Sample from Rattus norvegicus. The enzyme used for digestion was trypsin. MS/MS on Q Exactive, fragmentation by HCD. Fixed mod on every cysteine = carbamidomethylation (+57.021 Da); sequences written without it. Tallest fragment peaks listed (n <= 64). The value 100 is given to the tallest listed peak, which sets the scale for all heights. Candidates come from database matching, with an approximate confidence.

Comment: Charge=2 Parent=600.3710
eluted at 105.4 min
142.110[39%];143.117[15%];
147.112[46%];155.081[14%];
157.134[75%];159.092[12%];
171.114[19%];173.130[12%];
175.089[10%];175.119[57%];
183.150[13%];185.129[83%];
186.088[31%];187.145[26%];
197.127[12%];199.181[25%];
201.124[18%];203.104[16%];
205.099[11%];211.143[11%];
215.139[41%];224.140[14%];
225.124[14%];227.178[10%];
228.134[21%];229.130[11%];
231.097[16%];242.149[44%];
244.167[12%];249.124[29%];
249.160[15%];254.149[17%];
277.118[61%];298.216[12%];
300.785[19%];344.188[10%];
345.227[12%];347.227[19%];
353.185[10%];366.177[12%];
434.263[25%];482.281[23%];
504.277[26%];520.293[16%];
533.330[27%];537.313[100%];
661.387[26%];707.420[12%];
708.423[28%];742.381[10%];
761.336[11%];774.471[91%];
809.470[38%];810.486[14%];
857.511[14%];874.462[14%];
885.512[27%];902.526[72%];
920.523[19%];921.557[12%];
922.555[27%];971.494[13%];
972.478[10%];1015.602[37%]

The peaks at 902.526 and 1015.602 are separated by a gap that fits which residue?
The residue mass of leucine or isoleucine (L/I) is 113.084, which matches the gap of 113.076.

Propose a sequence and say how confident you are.
ALIQLQVSSIK
Conf.: 0.99
Alternative assignments: nothing close

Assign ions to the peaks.
147.112: y1, 157.134: a2, 185.129: b2, 298.216: b3, 347.227: y3, 434.263: y4, 533.330: y5, 661.387: y6, 774.471: y7, 885.512: y8-NH3, 902.526: y8, 1015.602: y9

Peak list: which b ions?
b2 and b3.

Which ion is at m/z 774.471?
At m/z 774.471 the ion is y7, which denotes the last 7 residues (LQVSSIK), charge 1+.

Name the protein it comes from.
Omega-amidase NIT2 (Nit2, Q497B0), residues 7 to 17.

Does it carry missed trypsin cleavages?
Count: 0.